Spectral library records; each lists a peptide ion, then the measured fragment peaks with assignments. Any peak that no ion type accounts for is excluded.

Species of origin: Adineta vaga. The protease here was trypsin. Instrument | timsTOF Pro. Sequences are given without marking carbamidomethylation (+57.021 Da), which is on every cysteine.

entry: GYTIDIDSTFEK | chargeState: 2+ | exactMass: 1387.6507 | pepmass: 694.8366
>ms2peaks
221.093 : 9 <b2>
304.128 : 10 <b3-H2O>
322.140 : 24 <b3>
330.164 : 21 <int TID>
417.213 : 8 <b4-H2O>
423.227 : 8 <y3>
457.228 : 8 <int IDID>
524.271 : 8 <y4>
550.258 : 7 <b5>
611.305 : 22 <y5>
685.834 : 8 <p-H2O^2+>
726.331 : 38 <y6>
839.416 : 40 <y7>
936.429 : 7 <y8-H2O>
954.442 : 100 <y8>
1067.527 : 40 <y9>
1168.583 : 24 <y10>
Confidence: 0.99

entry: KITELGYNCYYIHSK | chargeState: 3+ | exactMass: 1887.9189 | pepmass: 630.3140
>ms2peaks
371.205 : 41 <y3>
414.217 : 13 <int YIH>
466.283 : 14 <y4-H2O>
484.292 : 46 <y4>
487.164 : 9 <int CYY>
542.750 : 9 <y8^2+>
577.283 : 12 <int YYIH>
585.363 : 24 <b5>
614.392 : 11 <a6>
625.354 : 16 <b6-NH3>
642.384 : 62 <b6>
644.274 : 11 <y10-NH3^2+>
647.353 : 100 <y5>
709.340 : 28 <y11^2+>
777.448 : 16 <a7>
787.430 : 14 <b7-H2O>
788.422 : 10 <b7-NH3>
805.446 : 39 <b7>
810.416 : 72 <y6>
815.367 : 19 <y13-H2O^2+>
819.405 : 17 <b13-H2O^2+>
891.491 : 9 <a8>
919.487 : 12 <b8>
970.445 : 45 <y7>
1084.491 : 32 <y8>
1287.544 : 13 <y10-NH3>
1304.589 : 10 <y10>
1400.629 : 13 <y11-NH3>
1417.669 : 34 <y11>
1760.838 : 18 <y14>
Confidence: 0.99

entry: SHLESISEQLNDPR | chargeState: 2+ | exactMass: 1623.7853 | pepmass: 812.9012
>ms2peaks
225.098 : 1 <b2>
272.172 : 11 <y2>
338.185 : 4 <b3>
467.227 : 5 <b4>
536.247 : 2 <b5-H2O>
554.256 : 2 <b5>
614.325 : 2 <y5>
639.344 : 1 <a6>
649.331 : 4 <b6-H2O>
667.344 : 2 <b6>
742.383 : 4 <y6>
754.372 : 2 <b7>
871.427 : 1 <y7>
958.458 : 5 <y8>
1011.480 : 1 <b9>
1071.544 : 2 <y9>
1158.576 : 4 <y10>
1238.597 : 1 <b11>
1287.616 : 3 <y11>
1353.629 : 5 <b12>
1400.707 : 3 <y12>
1537.765 : 2 <y13>
1624.792 : 100 <p>
Confidence: 0.99